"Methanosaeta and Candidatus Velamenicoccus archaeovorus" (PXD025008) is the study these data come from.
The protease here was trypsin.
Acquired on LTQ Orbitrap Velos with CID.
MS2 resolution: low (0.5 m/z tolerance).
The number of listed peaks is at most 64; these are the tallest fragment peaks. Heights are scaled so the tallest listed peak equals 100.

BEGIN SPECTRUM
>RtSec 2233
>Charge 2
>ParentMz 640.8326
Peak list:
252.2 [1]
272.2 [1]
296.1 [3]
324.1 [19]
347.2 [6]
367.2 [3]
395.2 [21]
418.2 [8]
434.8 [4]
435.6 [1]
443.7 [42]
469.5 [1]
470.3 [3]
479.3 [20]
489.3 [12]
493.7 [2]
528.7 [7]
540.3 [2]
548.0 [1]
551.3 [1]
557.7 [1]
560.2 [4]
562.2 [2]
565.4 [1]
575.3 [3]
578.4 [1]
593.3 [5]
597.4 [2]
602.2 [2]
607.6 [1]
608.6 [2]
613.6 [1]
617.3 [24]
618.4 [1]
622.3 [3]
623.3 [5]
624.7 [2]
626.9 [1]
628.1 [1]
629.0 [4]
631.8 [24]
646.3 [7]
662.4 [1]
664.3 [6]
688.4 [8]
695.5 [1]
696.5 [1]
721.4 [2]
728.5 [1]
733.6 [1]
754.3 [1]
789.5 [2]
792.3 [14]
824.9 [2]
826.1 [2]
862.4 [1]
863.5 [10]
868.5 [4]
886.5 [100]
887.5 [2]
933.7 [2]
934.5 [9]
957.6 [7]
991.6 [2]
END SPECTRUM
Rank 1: (pyro)-QIVAPTAGAAAGDR
Posterior probability: 0.99
PTMs: cyclisation to pyroglutamate on the N-terminus
Monoisotopic mass: 1279.6521 Da
Intensity explained: 85%
Bond coverage: 10 of 13
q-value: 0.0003
Neutral mass: 1279.651 Da
Fragment annotation: 296.1 -> a3 | 324.1 -> b3 | 347.2 -> y3 | 367.2 -> a4 | 395.2 -> b4 | 418.2 -> y4 | 443.7 -> y10(2+) | 479.3 -> y11(2+) | 489.3 -> y5 | 528.7 -> y12(2+) | 560.2 -> y6 | 575.3 -> b6-H2O | 593.3 -> b6 | 617.3 -> y7 | 618.4 -> y7 isotope | 631.8 -> precursor-H2O(2+) | 646.3 -> b7-H2O | 664.3 -> b7 | 688.4 -> y8 | 721.4 -> b8 | 789.5 -> y9 | 792.3 -> b9 | 863.5 -> b10 | 868.5 -> y10-H2O | 886.5 -> y10 | 887.5 -> y10 isotope | 934.5 -> b11 | 957.6 -> y11